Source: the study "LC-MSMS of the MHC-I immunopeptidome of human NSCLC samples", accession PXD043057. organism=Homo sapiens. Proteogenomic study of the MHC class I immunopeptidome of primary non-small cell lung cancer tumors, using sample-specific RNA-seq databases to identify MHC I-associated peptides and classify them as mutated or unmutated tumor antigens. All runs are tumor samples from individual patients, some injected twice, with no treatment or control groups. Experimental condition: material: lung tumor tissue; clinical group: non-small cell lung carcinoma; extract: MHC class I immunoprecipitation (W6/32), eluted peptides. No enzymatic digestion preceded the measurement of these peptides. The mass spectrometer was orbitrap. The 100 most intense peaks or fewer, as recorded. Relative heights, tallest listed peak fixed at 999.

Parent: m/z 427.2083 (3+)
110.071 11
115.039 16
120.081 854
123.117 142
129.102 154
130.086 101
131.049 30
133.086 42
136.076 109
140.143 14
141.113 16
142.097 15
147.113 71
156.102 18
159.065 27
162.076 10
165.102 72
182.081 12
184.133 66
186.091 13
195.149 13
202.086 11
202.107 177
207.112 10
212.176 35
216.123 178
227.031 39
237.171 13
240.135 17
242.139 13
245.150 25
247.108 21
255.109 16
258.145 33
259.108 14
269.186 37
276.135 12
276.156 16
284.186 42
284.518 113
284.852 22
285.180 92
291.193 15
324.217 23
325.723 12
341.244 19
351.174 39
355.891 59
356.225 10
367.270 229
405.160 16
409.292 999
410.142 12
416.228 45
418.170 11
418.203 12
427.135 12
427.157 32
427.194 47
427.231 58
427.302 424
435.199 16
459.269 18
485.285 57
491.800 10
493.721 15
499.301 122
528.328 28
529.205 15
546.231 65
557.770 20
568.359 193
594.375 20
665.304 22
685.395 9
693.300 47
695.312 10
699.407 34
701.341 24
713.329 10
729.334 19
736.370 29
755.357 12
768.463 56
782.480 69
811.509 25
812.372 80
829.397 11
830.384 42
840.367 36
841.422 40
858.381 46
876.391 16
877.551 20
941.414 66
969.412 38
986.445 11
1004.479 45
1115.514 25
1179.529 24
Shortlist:
1) FQYDRFFEK (99%)
Modified residues: none; Formula: C62H82N14O16; Calculated mass: 1278.6033 Da; Mass error: -0.2 ppm; Intensity explained: 25%; Backbone bonds with an ion: 4 of 8; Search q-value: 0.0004; From protein: 5-aminolevulinate synthase, non-specific, mitochondrial (ALAS1, P13196); Protein positions: 197-205; Taxon: Homo sapiens; Neutral mass: 1278.603 Da; Order taken from the database: F1-Q2, D4-F7
Matched peaks:
mz,ion
120.08,Imm-F
129.10,y1-H2O
136.08,Imm-Y
130.09,y1-NH3
147.11,y1
693.30,b5-NH3
841.42,y6
840.37,b6-NH3
258.15,y2-H2O
557.77,y8-H2O++
276.16,y2
435.20,internal-YDR
259.11,b2-NH3
276.14,b2
986.45,b7-H2O